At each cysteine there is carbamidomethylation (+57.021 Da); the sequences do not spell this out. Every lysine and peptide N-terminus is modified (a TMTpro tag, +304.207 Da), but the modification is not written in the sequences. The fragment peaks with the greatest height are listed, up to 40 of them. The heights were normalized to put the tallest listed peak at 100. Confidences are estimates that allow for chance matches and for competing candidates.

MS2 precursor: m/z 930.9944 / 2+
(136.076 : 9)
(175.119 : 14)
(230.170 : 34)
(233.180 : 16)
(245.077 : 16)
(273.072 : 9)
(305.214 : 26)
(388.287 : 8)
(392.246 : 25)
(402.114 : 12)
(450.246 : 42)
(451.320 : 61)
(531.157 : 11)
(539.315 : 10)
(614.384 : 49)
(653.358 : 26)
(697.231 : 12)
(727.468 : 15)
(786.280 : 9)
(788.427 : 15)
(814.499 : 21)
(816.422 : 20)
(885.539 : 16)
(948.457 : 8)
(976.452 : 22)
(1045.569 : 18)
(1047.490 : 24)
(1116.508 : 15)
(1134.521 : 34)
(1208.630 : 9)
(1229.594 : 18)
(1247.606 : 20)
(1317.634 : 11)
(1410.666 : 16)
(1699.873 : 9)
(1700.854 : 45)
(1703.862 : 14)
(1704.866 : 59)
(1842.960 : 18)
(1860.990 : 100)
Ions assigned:
1860.99,p
451.32,y1
614.38,y2
1134.52,b7
653.36,b3
305.21,tag ion
392.25,b1
1047.49,b6
976.45,b5
814.50,y4
1247.61,b8
816.42,b4
1045.57,y6
1229.59,b8-H2O
1410.67,b9
885.54,y5
788.43,a4
727.47,y3
1116.51,b7-H2O
539.32,b2
1208.63,y7
136.08,immonium Y
948.46,a5
Putative peptide: SFNYCASIYK (99%)
Molecular formula: C73[13C]14H131N15[15N]4O23S | Monoisotopic mass: 1859.9737 Da | Intensity explained: 63% | Bond coverage: 9 of 9 | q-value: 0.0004 | Protein's organism: Python bivittatus

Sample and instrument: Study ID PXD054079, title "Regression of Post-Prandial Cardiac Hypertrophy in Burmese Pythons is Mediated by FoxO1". In terms of species, the sample is from Python bivittatus. The sample: material: heart ventricle tissue; mixed: pooled feeding timepoints (TMT multiplex). The proteins were cleaved with trypsin. Spectra from Q Exactive HF-X. Fragments with a clear isotope pattern were recalculated as singly charged ions.